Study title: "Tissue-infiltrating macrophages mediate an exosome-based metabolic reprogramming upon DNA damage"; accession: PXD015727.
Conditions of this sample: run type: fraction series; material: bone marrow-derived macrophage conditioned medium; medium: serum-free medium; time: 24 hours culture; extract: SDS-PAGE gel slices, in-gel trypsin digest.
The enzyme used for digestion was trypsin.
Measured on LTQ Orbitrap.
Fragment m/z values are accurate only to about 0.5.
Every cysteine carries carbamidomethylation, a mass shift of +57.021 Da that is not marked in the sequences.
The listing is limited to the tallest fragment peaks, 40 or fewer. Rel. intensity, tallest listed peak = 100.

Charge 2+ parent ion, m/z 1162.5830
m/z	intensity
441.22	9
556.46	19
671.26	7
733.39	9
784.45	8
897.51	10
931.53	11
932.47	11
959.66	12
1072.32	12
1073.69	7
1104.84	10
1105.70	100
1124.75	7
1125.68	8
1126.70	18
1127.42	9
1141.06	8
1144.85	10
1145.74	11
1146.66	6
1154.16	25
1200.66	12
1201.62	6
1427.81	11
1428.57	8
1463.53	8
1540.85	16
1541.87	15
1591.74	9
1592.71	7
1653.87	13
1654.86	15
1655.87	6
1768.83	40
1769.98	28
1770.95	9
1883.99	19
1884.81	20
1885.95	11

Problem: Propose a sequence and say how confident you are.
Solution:
* DAFERNPELQNLLLDDFFK 99%

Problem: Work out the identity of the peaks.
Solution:
y3: 441.22
y4: 556.46
y5: 671.26
y6: 784.45
y7: 897.51
y9: 1124.75
y13: 1591.74
b6: 733.39
b8: 959.66
b9: 1072.32
b10: 1200.66
b12: 1427.81
b13: 1540.85
b14: 1653.87
b15: 1768.83
b16: 1883.99
a8 or y15++: 931.53
b10 13C: 1201.62
b13 13C: 1541.87
y13 13C: 1592.71
b14 13C: 1654.86
b15 13C: 1769.98
b16 13C: 1884.81

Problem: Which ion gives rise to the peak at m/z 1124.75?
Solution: The ion at m/z 1124.75 is y9, corresponding to the last 9 residues (NLLLDDFFK), charge 1+.